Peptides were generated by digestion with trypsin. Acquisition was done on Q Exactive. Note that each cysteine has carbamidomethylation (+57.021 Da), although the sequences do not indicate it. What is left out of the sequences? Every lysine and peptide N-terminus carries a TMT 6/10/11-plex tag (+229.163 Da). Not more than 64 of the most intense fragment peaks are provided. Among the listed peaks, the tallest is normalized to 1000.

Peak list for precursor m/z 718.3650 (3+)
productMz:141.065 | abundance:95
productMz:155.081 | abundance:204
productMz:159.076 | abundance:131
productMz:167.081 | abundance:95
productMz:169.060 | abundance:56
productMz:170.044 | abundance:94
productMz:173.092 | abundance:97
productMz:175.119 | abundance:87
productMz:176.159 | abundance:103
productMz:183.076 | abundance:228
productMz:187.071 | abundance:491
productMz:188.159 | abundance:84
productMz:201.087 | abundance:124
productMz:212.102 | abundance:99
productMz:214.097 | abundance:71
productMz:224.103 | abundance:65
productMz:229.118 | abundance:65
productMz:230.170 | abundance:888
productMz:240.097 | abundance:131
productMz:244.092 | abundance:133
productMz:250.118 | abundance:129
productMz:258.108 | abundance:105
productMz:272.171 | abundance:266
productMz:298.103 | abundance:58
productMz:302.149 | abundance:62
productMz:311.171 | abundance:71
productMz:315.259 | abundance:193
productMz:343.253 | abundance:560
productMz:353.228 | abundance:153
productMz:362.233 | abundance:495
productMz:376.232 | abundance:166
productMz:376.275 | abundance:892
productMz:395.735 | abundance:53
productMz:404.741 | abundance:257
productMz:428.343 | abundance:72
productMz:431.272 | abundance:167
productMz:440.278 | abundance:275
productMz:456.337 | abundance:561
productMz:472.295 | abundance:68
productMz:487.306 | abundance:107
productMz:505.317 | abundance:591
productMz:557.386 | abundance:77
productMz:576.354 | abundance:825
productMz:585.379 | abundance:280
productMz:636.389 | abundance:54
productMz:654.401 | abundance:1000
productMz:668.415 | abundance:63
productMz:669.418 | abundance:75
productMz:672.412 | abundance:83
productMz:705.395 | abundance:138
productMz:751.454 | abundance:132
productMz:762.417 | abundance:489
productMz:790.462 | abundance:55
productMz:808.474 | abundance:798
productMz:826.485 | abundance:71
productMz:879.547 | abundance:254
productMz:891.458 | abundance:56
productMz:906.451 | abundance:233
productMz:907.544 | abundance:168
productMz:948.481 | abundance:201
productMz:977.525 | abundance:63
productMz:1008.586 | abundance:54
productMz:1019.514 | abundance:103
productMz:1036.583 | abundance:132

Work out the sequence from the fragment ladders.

The neutral mass is 2152.073 Da for the 3+ precursor at m/z 718.3650.

The y ladder begins at 19.018 (water plus a proton) and is read from the C-terminus:
y1 376.275: +357.257 = K(+229.16)
y2 505.317: +129.042 = E
y3 576.354: +71.037 = A
y4 705.395: +129.041 = E
y5 762.417: +57.022 = G
y6 891.458: +129.041 = E
y7 948.481: +57.023 = G
y8 1019.514: +71.033 = A
Gap from the last y ion to MH+: 1133.57 = a gap (residues unknown)

b series, N-terminal end first, starting from the mass of a proton (1.007):
b1 343.253: +342.246 = L/I with the terminal +229.16
b2 456.337: +113.084 = L/I
b3 585.379: +129.042 = E
b 906.451: +321.072 = a gap (residues unknown)

From b 906.451, y 1019.514 and the neutral mass: 228.12 = a mass that would fit D + L/I, or E + V

What the steps support is LLE[gap 321.072][gap 228.12]AGEGEAEK; they leave the rest open. Leu and Ile weigh the same, so both are written L.

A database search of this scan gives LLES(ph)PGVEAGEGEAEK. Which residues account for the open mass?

The gap of 321.072 is S(ph)PG, calculated 321.073.
The gap of 228.12 is VE, calculated 228.111.
Peptide mass: 2152.071 Da (calculated).

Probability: 99%
Interpreted peaks: 155.08 = internal PG | 159.08 = internal GE-CO | 169.06 = internal GE-H2O | 173.09 = internal EA-CO | 183.08 = internal EA-H2O | 187.07 = internal GE | 201.09 = internal EA | 229.12 = internal VE | 230.17 = tag ion | 240.10 = internal EAG-H2O | 244.09 = internal GEG | 258.11 = internal EAG | 315.26 = a1 | 343.25 = b1 | 376.28 = y1 | 428.34 = a2 | 456.34 = b2 | 487.31 = y2-H2O | 505.32 = y2 | 557.39 = a3 | 576.35 = y3 | 585.38 = b3 | 654.40 = b4-H3PO4 | 705.40 = y4 | 751.45 = b5-H3PO4 | 762.42 = y5 | 808.47 = b6-H3PO4 | 891.46 = y6 | 906.45 = b6 | 907.54 = b7-H3PO4 | 948.48 = y7 | 1019.51 = y8 | 1036.58 = b8-H3PO4